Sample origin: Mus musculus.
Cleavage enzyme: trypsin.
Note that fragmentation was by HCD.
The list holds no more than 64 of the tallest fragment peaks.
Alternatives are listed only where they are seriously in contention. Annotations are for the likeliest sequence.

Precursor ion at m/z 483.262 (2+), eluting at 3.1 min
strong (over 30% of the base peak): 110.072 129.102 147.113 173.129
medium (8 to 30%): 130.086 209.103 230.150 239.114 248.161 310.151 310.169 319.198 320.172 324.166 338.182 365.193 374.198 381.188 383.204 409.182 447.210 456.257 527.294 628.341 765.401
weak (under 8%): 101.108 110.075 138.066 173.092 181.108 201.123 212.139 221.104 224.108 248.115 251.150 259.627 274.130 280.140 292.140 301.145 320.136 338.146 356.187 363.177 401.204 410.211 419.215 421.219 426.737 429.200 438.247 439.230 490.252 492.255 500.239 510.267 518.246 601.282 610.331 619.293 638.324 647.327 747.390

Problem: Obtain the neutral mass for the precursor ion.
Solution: Applying (m/z − 1.00728) × 2 yields 964.509 Da.

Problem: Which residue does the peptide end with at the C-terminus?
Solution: Lysine (K)

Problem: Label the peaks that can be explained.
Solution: {"147.113": "y1 +K", "248.161": "y2 +T", "319.198": "y3 +A", "456.257": "y4 +H", "527.294": "y5 +A", "628.341": "y6 +T", "765.401": "y7 +H", "383.204": "y7++", "201.123": "b2 +SL", "338.182": "b3 +H", "439.230": "b4 +T", "510.267": "b5 +A", "647.327": "b6 +H", "324.166": "b6++", "410.211": "b8++ +AT", "129.102": "y1-H2O", "130.086": "y1-NH3", "230.150": "y2-H2O", "438.247": "y4-H2O", "610.331": "y6-H2O", "747.390": "y7-H2O", "374.198": "y7-H2O++", "320.172": "b3-H2O", "421.219": "b4-H2O", "492.255": "b5-H2O", "401.204": "b8-H2O++", "173.129": "a2", "173.092": "internal TA", "181.108": "internal AH-CO", "209.103": "internal AH", "221.104": "internal HT-H2O", "239.114": "internal HT", "251.150": "internal LH", "280.140": "internal AHA", "292.140": "internal HTA-H2O", "310.151": "internal HTA", "381.188": "internal TAHA", "447.210": "internal HTAH", "101.108": "imm(K)", "110.072": "imm(H)"}

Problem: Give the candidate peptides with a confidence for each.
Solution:
1. SLHTAHATK (0.99)

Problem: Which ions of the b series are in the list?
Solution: b2, b3, b4, b5, b6 and b8.

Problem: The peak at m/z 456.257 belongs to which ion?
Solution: The peak at m/z 456.257 belongs to y4, i.e. the last 4 residues (HATK), charge 1+.

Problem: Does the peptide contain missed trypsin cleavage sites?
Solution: The peptide contains none.